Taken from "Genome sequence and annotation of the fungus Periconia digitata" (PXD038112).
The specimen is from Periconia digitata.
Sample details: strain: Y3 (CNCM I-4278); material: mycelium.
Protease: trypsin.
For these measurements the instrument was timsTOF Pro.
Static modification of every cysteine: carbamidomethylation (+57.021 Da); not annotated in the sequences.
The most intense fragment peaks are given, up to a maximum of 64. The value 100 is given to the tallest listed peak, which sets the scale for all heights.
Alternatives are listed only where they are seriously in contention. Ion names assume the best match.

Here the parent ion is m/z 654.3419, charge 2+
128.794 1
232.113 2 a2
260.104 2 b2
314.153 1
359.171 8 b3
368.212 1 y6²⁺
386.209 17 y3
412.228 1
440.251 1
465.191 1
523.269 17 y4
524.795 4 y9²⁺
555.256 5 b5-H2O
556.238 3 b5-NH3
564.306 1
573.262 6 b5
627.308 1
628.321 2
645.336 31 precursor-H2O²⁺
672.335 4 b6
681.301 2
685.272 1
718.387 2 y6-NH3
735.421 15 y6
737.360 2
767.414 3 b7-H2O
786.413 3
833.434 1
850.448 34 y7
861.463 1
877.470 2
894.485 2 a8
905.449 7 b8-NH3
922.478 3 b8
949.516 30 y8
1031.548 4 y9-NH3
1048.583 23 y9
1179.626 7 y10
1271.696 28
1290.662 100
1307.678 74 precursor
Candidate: QMVVDVLHPNR
Conf.: very strong
PTMs: none
Formula: C56H94N18O16S
Monoisotopic mass: 1306.6816 Da
Error: -9.4 ppm
Share of listed intensity explained: 67%
Source protein: 40S ribosomal protein S24 (PDIGIT_LOCUS7551, A0A9W4XN15)
Organism: Periconia digitata
Observed mass: 1306.669 Da